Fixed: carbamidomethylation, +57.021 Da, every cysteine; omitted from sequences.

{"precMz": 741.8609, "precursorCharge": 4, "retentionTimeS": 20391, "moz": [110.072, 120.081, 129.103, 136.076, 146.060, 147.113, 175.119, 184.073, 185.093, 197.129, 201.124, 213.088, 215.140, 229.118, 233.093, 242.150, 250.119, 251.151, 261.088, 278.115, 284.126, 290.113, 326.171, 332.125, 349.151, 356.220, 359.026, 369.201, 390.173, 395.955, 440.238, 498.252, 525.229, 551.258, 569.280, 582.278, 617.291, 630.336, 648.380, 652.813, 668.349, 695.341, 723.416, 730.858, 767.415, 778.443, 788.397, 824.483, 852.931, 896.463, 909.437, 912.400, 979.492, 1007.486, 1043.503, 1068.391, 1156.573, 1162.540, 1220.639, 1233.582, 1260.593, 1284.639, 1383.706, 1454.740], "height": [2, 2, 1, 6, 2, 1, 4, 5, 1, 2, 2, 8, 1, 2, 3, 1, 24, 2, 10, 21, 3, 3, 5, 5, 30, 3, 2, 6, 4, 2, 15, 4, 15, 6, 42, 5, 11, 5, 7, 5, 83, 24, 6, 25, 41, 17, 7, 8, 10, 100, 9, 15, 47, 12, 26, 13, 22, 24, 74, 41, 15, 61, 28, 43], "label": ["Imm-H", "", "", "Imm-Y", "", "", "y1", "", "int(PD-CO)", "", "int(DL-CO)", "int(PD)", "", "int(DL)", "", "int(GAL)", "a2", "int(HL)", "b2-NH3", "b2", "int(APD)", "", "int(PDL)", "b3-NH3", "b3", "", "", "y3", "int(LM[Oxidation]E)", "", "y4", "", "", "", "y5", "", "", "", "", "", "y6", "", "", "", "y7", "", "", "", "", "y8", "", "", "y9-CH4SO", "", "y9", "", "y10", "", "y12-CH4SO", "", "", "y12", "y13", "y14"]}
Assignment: NYAPDLDEDGAVHLAVGALM[Oxidation]EVVEAGHR (confidence 99%)
Formula: C127H198N36O44S | Calculated monoisotopic mass: 2963.4083 Da | Precursor mass error: +2.1 ppm | Bonds covered: 14 of 27 | From protein: Proteasome subunit alpha type (BN1205_076410, B9PL62) | Measured neutral mass: 2963.414 Da

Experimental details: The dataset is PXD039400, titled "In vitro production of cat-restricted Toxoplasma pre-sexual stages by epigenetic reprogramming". The study's record names Homo sapiens and Toxoplasma gondii RH. Recorded for this sample: strain: RH AP2XII-1 mAID / AP2XI-2 mAID; material: infected human foreskin fibroblast cells; genotype: AP2XII-1 and AP2XI-2 conditional double knockdown (auxin-inducible degron); treatment: indole-3-acetic acid (AP2 depletion); time: 48 h; medium: DMEM with 10% fetal bovine serum. The proteins underwent trypsin digestion. The mass spectrometer used for acquisition was Q Exactive HF.